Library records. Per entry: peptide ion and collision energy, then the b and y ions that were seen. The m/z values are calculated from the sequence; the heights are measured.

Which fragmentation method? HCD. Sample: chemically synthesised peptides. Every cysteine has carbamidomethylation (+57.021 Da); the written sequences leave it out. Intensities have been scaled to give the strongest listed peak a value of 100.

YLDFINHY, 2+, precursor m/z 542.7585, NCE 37
182.081=13 "y1+"
277.155=19 "b2+"
319.140=100 "y2+"
392.182=15 "b3+"
433.183=49 "y3+"
546.267=14 "y4+"
693.336=20 "y5+"
808.362=43 "y6+"
903.436=2 "b7+"
921.446=10 "y7+"

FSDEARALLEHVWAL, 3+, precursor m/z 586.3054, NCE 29
132.102=55 "y1+"
203.139=31 "y2+"
235.108=40 "b2+"
350.135=4 "b3+"
353.661=2 "b6++"
389.218=20 "y3+"
488.287=4 "y4+"
566.785=4 "b10++"
625.346=9 "y5+"
635.315=99 "b11++"
639.870=10 "y11++"
684.849=66 "b12++"
754.388=5 "y6+"
761.904=68 "y13++"
777.353=6 "b7+"
777.889=22 "b13++"
805.420=100 "y14++"
813.407=63 "b14++"
867.472=4 "y7+"
890.437=4 "b8+"
1003.521=3 "b9+"
1132.563=21 "b10+"
1269.622=2 "b11+"

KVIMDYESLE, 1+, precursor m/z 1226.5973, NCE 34
148.060=8 "y1+"
228.171=24 "b2+"
261.145=8 "y2+"
341.255=60 "b3+"
348.177=7 "y3+"
472.295=54 "b4+"
477.219=4 "y4+"
587.322=100 "b5+"
640.282=3 "y5+"
750.385=56 "b6+"
879.428=61 "b7+"
886.350=3 "y7+"
966.460=47 "b8+"
1079.544=35 "b9+"